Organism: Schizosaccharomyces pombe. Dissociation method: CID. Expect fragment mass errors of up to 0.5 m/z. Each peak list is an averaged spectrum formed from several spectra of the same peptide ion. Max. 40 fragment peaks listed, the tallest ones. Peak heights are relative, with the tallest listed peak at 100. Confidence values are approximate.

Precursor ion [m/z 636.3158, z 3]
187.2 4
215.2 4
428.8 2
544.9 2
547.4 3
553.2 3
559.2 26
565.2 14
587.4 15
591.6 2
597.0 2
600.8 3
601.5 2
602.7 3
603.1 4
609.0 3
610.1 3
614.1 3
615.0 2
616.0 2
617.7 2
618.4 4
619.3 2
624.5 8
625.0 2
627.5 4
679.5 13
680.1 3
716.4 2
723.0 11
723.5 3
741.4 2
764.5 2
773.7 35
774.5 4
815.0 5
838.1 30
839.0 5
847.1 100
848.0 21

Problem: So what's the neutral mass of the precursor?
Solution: The neutral mass is 1905.926 Da, from (m/z − 1.00728) × 3.

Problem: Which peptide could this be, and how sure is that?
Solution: TLM[+15.9949]TSALGFLDGHGSVER
Conf.: near certain, 99%
Could also be: none found

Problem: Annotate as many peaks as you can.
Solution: 847.1 = y(16) 2+, 773.7 = y(15) 2+, 838.1 = y(16)-H2O 2+, 559.2 = y(10) 2+ or y(16)-H2O 3+, 587.4 = y(11) 2+, 565.2 = y(16) 3+, 679.5 = y(13) 2+, 723.0 = y(14) 2+, 215.2 = b(2), 187.2 = a(2), 547.4 = y(5), 741.4 = y(7), 716.4 = b(7)-H2O

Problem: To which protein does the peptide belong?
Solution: Alkali-sensitive linkage protein 1 (asl1, Q09788), residues 477 to 494.